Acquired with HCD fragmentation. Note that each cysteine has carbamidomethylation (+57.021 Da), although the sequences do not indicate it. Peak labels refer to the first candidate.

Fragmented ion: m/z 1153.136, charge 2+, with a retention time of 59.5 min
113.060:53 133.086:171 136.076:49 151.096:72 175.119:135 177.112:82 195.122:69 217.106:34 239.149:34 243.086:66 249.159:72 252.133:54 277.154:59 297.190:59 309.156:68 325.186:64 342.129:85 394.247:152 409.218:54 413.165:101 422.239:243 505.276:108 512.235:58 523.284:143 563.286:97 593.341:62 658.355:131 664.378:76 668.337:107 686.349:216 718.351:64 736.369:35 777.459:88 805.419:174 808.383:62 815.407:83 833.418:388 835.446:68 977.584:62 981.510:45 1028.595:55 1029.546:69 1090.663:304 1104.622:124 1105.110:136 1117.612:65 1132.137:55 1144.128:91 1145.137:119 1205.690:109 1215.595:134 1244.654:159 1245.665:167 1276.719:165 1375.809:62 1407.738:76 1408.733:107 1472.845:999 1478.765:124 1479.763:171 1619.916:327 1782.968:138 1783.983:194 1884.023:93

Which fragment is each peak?
175.119 y1, 409.218 y3, 593.341 y5, 664.378 y6, 777.459 y7, 977.584 y9, 1090.663 y10, 1205.690 y11, 1276.719 y12, 1375.809 y13, 1472.845 y14, 1619.916 y15, 1782.968 y16, 1884.023 y17, 252.133 b3, 309.156 b4, 422.239 b5, 523.284 b6, 686.349 b7, 833.418 b8, 1029.546 b10, 1215.595 b12, 1783.983 b18, 505.276 b6-H2O, 668.337 b7-H2O, 815.407 b8-H2O, 394.247 a5, 658.355 a7, 805.419 a8, 1144.128 prec-H2O²⁺, 249.159 LY-CO internal, 277.154 LY internal, 325.186 PGGL internal, 136.076 immonium Y

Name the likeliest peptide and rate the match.
PPGGLTYFPVADLSIIAALYAR [high]

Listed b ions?
b3, b4, b5, b6, b7, b8, b10, b12 and b18.

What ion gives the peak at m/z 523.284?
The ion observed at m/z 523.284 is b6. It represents the first 6 residues (PPGGLT), charge 1+.